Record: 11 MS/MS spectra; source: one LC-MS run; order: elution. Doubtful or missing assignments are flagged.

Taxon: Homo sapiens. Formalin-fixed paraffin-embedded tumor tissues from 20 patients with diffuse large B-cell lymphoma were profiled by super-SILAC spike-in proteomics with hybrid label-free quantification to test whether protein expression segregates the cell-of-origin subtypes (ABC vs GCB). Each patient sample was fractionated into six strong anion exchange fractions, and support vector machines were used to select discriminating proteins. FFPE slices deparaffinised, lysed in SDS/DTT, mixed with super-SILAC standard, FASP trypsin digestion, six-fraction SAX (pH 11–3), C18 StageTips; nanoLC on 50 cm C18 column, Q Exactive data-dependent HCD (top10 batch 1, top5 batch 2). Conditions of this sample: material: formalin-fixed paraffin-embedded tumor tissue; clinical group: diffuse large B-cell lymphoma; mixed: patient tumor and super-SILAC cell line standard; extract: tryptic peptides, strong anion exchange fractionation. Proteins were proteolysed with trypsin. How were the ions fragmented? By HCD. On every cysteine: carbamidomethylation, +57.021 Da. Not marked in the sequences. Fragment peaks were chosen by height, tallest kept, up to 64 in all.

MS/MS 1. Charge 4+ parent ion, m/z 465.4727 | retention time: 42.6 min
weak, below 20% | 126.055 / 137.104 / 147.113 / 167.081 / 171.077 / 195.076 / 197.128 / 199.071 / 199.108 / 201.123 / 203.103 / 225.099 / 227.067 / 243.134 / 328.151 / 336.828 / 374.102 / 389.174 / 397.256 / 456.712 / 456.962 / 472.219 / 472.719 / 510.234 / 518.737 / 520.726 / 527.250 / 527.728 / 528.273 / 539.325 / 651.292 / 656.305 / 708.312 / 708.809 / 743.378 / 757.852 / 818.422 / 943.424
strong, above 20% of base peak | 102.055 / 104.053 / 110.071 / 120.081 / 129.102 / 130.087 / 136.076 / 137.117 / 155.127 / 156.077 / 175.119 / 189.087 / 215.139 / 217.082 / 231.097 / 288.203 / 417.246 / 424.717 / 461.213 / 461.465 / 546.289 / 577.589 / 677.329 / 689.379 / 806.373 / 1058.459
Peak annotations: 175.12 y1 +R; 288.20 y2 +I; 417.25 y3 +E; 546.29 y4 +E; 677.33 y5 +M; 806.37 y6 +E; 943.42 y7 +H; 472.22 y7++; 1058.46 y8 +N(deam); 651.29 y10++ +DK; 708.31 y11++ +N; 757.85 y12++ +V; 577.59 y14+++ +SE; 527.25 b9++; 528.27 y4-H2O; 520.73 y8-H2O++; 199.11 b2-NH3; 328.15 b3-NH3; 518.74 b9-NH3++; 461.21 parent-NH3++++; 510.23 internal KN(deam)HE; 102.06 imm(E); 104.05 imm(M); 110.07 imm(H); 461.47 parent-NH3++++ M+1; 472.72 y7++ M+1; 708.81 y11++ M+1
Peptide: KSEVNDKN(deam)HEMEEIR
Certainty: probable
Other possibilities: none close
PTMs: deamidation on N8 | Elemental formula: C75H123N23O30S | Calculated mass: 1857.8527 Da | Error: +4.8 ppm | Bonds covered: 12 of 14

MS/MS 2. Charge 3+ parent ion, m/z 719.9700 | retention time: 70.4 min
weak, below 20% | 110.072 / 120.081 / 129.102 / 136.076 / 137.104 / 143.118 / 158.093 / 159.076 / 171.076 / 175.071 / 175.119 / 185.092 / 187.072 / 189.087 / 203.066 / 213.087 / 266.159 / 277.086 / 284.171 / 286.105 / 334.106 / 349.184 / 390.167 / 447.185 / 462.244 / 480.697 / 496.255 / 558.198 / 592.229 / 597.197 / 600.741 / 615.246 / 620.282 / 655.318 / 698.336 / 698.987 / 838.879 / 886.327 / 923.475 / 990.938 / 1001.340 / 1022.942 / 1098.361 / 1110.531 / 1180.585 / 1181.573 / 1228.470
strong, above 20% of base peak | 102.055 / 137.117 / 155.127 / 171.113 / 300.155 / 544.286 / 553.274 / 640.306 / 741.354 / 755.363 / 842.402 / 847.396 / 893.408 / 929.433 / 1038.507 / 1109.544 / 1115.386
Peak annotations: 175.12 y1 +R; 349.18 y3 +SS; 496.26 y4 +F; 553.27 y5 +G; 640.31 y6 +S; 741.35 y7 +T; 842.40 y8 +T; 929.43 y9 +S; 203.07 b2 +DS; 1001.34 b9; 1115.39 b10 +N; 558.20 b10++; 1228.47 b11 +I; 158.09 y1-NH3; 286.11 b3-H2O; 1098.36 b10-NH3; 175.07 a2; 171.08 internal ST-H2O; 189.09 internal ST; 110.07 imm(H); 120.08 imm(F)
Peptide: DSTSQHDDDNISTTSGFSSR isolated at M+1
Certainty: probable
Other possibilities: none close
PTMs: none | Elemental formula: C84H129N27O40 | Calculated mass: 2155.8890 Da | Bonds covered: 11 of 19

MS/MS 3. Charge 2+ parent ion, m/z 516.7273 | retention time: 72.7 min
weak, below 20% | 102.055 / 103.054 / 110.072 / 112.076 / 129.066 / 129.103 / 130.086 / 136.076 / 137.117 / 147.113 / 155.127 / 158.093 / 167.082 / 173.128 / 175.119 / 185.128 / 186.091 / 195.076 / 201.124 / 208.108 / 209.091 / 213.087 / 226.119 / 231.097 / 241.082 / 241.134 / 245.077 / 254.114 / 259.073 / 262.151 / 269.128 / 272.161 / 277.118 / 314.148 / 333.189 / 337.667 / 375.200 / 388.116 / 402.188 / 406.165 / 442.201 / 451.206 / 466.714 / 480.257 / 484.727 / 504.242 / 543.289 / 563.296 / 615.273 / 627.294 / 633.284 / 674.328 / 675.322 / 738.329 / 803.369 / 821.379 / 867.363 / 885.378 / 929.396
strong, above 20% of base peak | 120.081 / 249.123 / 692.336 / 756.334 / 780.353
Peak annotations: 175.12 y1 +R; 262.15 y2 +S; 333.19 y3 +A; 480.26 y4 +F; 627.29 y5 +M(ox); 314.15 y5++; 756.33 y6 +E; 885.38 y7 +E; 277.12 b2 +FE; 406.17 b3 +E; 158.09 y1-NH3; 563.30 y5-CH4SO; 692.34 y6-CH4SO; 738.33 y6-H2O; 821.38 y7-CH4SO; 867.36 y7-H2O; 249.12 a2; 484.73 parent-CH4SO++; 102.06 imm(E); 120.08 imm(F)
Peptide: FEEM(ox)FASR
Certainty: secure
Other possibilities: none close
PTMs: oxidation on M4 | Elemental formula: C45H65N11O15S | Calculated mass: 1031.4382 Da | Error: +1.8 ppm | Bonds covered: 7 of 7

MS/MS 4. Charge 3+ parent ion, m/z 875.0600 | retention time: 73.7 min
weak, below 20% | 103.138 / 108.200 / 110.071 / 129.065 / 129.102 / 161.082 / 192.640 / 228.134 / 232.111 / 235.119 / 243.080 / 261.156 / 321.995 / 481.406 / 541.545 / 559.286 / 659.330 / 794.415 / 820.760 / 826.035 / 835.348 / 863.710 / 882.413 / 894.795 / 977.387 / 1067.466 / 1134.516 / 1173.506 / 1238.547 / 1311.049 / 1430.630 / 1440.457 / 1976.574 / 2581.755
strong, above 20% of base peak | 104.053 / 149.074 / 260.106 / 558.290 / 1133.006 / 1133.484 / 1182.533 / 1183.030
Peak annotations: 261.16 y2 +NK; 558.29 y5 +PAE; 659.33 y6 +T; 1430.63 y12; 882.41 y15++ +PHV; 1133.01 y19++; 1182.53 y20++ +V; 260.11 b2 +MQ; 129.10 y1-H2O; 243.08 b2-NH3; 1173.51 b20-NH3++; 232.11 a2; 228.13 internal QV; 235.12 internal PH; 104.05 imm(M); 110.07 imm(H); 1183.03 y20++ M+1
Peptide: MQVDQEEPHVEEQQQ(deam)QTPAENK
Certainty: outside chance
Other possibilities: MQVDQEEPHVEEQQ(deam)QQTPAENK (outside chance); MQVDQEEPHVEEQ(deam)QQQTPAENK (outside chance); MQVDQEEPHVEEQQQQ(deam)TPAENK (outside chance)

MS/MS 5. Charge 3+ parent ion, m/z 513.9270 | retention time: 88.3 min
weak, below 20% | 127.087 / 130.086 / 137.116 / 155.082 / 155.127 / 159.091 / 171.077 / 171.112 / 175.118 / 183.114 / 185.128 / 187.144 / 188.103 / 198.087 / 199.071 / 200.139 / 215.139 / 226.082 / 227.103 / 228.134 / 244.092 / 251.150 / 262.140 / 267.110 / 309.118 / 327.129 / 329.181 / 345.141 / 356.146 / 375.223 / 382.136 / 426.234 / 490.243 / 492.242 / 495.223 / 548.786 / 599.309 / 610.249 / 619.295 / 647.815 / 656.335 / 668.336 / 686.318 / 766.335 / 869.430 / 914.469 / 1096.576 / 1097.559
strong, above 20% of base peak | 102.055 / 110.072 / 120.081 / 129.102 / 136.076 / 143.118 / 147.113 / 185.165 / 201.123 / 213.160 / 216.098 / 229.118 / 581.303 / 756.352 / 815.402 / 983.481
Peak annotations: 147.11 y1 +K; 262.14 y2 +D; 375.22 y3 +L; 619.30 y5 +ED; 756.35 y6 +H; 869.43 y7 +I; 983.48 y8 +N; 492.24 y8++; 548.79 y9++ +L; 599.31 y10++ +T; 656.34 y11++ +N; 229.12 b2 +VE; 129.10 y1-H2O; 130.09 y1-NH3; 647.82 y11-NH3++; 201.12 a2; 327.13 internal ENT-H2O; 329.18 internal NTL; 345.14 internal ENT; 382.14 internal HED; 495.22 internal IHED; 102.06 imm(E); 110.07 imm(H)
Peptide: VENTLNIHEDLDK
Certainty: secure
Other possibilities: none close
PTMs: none | Elemental formula: C65H106N18O25 | Calculated mass: 1538.7577 Da | Error: +1.0 ppm | Bonds covered: 10 of 12

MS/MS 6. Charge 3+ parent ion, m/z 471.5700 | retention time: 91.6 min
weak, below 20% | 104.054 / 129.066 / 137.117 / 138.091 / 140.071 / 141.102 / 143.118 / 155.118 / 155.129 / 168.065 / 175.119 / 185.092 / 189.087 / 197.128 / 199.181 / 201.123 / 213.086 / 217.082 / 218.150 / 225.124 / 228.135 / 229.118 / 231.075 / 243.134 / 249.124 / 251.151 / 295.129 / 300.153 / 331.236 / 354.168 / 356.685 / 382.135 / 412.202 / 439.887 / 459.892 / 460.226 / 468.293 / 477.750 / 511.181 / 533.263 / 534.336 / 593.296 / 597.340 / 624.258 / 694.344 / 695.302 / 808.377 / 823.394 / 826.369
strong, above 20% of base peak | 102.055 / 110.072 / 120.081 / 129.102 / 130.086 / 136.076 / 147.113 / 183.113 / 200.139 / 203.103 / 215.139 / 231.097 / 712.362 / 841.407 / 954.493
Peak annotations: 147.11 y1 +K; 218.15 y2 +A; 331.24 y3 +L; 468.29 y4 +H; 597.34 y5 +E; 712.36 y6 +D; 356.69 y6++; 841.41 y7 +E; 954.49 y8 +L; 477.75 y8++; 229.12 b2 +N(deam)L; 129.10 y1-H2O; 130.09 y1-NH3; 200.14 y2-H2O; 823.39 y7-H2O; 412.20 y7-H2O++; 533.26 y9-H2O++; 201.12 a2; 382.14 internal DEH; 511.18 internal EDEH; 102.06 imm(E); 110.07 imm(H)
Peptide: N(deam)LTELEDEHLAK
Certainty: probable
Other possibilities: NLTELEDEHLAK isolated at M+1 (outside chance)
PTMs: deamidation on N1 | Elemental formula: C60H97N15O24 | Calculated mass: 1411.6831 Da | Error: +3.6 ppm | Bonds covered: 9 of 11

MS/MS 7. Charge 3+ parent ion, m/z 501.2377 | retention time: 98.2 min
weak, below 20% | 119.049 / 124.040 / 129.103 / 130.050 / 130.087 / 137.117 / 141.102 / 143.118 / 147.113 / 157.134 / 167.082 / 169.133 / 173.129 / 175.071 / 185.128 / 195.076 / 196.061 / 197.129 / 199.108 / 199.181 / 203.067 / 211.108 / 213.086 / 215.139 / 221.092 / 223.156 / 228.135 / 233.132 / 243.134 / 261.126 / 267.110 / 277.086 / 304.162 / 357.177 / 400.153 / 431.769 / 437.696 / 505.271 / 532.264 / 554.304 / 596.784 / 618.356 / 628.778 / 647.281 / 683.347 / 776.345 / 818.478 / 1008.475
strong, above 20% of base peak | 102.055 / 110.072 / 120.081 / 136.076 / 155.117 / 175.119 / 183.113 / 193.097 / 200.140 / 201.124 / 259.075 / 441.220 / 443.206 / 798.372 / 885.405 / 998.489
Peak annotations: 175.12 y1 +R; 304.16 y2 +E; 441.22 y3 +H; 554.30 y4 +I; 683.35 y5 +E; 798.37 y6 +D; 885.41 y7 +S; 443.21 y7++; 998.49 y8 +I; 228.14 b2 +NL; 357.18 b3 +E; 628.78 y10-H2O++; 211.11 b2-NH3; 200.14 a2; 102.06 imm(E); 110.07 imm(H)
Peptide: NLEM(ox)ISDEIHER
Certainty: secure
Other possibilities: none close
PTMs: oxidation on M4 | Elemental formula: C61H100N18O24S | Calculated mass: 1500.6879 Da | Error: +2.3 ppm | Bonds covered: 10 of 11

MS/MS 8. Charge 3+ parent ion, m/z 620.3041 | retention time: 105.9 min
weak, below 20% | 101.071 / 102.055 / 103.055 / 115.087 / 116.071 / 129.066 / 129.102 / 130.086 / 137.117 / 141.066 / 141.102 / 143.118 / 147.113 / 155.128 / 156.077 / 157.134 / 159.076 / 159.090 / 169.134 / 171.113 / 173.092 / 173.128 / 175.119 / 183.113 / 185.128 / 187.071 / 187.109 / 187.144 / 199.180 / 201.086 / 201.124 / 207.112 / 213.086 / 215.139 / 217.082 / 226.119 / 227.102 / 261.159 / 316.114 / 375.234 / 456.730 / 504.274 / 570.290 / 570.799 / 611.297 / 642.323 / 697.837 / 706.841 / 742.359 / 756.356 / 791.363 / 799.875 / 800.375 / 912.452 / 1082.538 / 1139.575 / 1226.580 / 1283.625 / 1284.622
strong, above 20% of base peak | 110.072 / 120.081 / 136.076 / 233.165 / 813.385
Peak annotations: 175.12 y1 +R; 375.23 y3 +IS; 504.27 y4 +E; 756.36 y6 +HD; 813.39 y7 +G; 912.45 y8 +V; 456.73 y8++; 1082.54 y10 +GI; 1139.58 y11 +G; 570.29 y11++; 1283.63 y13 +GS; 642.32 y13++; 706.84 y14++ +E; 742.36 y15++ +A; 799.88 y16++ +N(deam); 261.16 b2 +FL; 697.84 y14-H2O++; 791.36 y16-NH3++; 233.17 a2; 143.12 internal GI-CO; 159.08 internal N(deam)A-CO; 171.11 internal GI; 173.09 internal AE-CO; 173.13 internal IS-CO; 183.11 internal IS-H2O; 187.07 internal N(deam)A; 201.09 internal AE; 201.12 internal IS; 316.11 internal N(deam)AE; 102.06 imm(E); 110.07 imm(H); 120.08 imm(F); 800.38 y16++ M+1; 1284.62 y13 M+1
Peptide: FLN(deam)AEGSGGIVGHDEISR
Certainty: secure
Other possibilities: none close
PTMs: deamidation on N3 | Elemental formula: C79H123N23O29 | Calculated mass: 1857.8857 Da | Error: +2.6 ppm | Bonds covered: 12 of 17

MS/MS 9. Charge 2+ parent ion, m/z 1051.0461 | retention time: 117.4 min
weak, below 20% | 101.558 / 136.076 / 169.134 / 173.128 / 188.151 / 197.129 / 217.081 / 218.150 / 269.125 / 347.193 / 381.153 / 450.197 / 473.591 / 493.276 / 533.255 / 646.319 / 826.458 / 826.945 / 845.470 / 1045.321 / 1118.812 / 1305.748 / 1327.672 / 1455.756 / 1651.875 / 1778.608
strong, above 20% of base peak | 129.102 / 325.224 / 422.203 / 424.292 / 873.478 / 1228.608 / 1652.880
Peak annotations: 218.15 y2 +AK; 347.19 y3 +E; 533.26 y5 +AD; 1228.61 y11; 1327.67 y12 +V; 1455.76 y13 +K; 1651.88 y15 +PV; 826.46 y15++; 450.20 b5; 646.32 b7 +PV; 873.48 b9 +KV; 129.10 y1-H2O; 269.13 b4-H2O; 422.20 a5; 169.13 internal PV-CO; 197.13 internal PV; 325.22 internal PVK; 424.29 internal PVKV; 136.08 imm(Y)
Peptide: AASGYPVKVPLEVQEADEAK
Certainty: probable
Other possibilities: none close
PTMs: none | Elemental formula: C93H149N23O32 | Calculated mass: 2100.0739 Da | Error: +1.8 ppm | Bonds covered: 7 of 19

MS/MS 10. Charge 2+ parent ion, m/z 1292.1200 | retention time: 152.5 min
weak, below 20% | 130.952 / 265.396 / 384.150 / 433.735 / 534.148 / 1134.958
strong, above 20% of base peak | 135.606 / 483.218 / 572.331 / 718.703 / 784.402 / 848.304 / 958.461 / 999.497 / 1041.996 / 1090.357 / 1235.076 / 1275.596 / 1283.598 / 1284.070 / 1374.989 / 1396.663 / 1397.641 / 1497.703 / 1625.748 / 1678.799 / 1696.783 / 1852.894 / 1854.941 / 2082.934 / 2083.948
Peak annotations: 572.33 y4; 784.40 y6 +PD; 999.50 y8 +SQ; 1396.66 y11 +SFY; 1497.70 y12 +T; 1625.75 y13 +Q; 1696.78 y14 +A; 1852.89 y16 +GV; 1042.00 y18++ +TE; 958.46 b10; 1678.80 y14-H2O; 384.15 b4-H2O; 483.22 b5-H2O; 1283.60 parent-NH3++
Peptide: N(deam)GQTVTEGVAQTSFYSQPDHLFR
Certainty: favoured
Other possibilities: NGQTVTEGVAQTSFYSQPDHLFR isolated at M+1 (outside chance)

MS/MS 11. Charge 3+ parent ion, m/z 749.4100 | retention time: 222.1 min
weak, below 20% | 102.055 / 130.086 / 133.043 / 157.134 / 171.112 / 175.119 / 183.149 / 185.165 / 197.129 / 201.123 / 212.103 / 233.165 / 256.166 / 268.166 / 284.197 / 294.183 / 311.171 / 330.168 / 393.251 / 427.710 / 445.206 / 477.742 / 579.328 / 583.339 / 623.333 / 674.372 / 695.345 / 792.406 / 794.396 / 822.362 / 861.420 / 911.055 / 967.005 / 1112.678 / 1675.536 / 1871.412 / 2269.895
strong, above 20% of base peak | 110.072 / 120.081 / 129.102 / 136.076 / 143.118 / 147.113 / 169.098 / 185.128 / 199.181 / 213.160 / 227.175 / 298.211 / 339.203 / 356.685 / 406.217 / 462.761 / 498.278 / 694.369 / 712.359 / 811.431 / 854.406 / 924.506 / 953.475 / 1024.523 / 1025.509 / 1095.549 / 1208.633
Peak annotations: 147.11 y1 +K; 294.18 y2 +F; 393.25 y3 +V; 197.13 y3++; 623.33 y5 +TE; 694.37 y6 +A; 854.41 y7 +C; 427.71 y7++; 953.48 y8 +V; 1024.52 y9 +A; 1095.55 y10 +A; 1208.63 y11 +I; 227.18 b2 +II; 129.10 y1-H2O; 130.09 y1-NH3; 199.18 a2; 143.12 internal AV-CO; 157.13 internal IA-CO; 169.10 internal PA; 171.11 internal AV; 185.13 internal IA; 185.17 internal VI-CO; 213.16 internal VI; 256.17 internal IAA; 268.17 internal PAV; 284.20 internal AVI; 330.17 internal TEV; 339.20 internal PAVA; 102.06 imm(E); 120.08 imm(F); 133.04 imm(C(cam))
Peptide: IIPAVASTN(deam)AVIAAVCATEVFK
Certainty: probable
Other possibilities: IIPAVASTNAVIAAVCATEVFK isolated at M+1 (outside chance)
PTMs: deamidation on N9 | Elemental formula: C101H168N24O31S | Calculated mass: 2245.2028 Da | Error: +2.4 ppm | Bonds covered: 11 of 21